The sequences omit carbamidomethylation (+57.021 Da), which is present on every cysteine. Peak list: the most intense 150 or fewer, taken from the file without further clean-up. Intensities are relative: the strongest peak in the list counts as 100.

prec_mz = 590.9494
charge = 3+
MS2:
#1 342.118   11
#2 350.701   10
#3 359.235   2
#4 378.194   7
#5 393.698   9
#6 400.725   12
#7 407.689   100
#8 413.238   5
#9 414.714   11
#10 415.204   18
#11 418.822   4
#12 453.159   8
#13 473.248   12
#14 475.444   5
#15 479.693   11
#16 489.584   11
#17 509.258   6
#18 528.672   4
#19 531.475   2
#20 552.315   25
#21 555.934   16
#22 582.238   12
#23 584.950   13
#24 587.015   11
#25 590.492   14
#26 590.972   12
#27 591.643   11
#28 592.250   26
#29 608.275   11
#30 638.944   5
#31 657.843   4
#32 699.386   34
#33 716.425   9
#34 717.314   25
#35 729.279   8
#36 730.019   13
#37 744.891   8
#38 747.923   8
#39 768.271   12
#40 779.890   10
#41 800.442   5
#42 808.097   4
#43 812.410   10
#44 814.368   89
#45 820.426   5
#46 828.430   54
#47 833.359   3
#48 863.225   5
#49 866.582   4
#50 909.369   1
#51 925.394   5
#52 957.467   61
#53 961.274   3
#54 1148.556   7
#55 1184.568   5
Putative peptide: HSK(+86.04)LFEEPEDPSNR
P(correct): 40%
Measured neutral mass: 1769.826 Da
Peaks accounted for:
ion	m/z
y4	473.248
y6	717.314
y7	814.368
y7^2	407.689
b4	552.315
b5	699.386
b6	828.430
b6^2	414.714
b7	957.467
y8-H2O	925.394
precursor-H2O^3	584.950

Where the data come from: The analysed material came from Mus musculus. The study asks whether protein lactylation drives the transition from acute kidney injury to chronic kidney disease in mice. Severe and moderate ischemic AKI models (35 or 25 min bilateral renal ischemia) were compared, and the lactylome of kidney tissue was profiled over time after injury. Conditions of this sample: material: kidney. Proteolysis was carried out with trypsin. Note that the instrument was timsTOF Pro. Charge deconvolution was applied to those fragments whose charge was readable.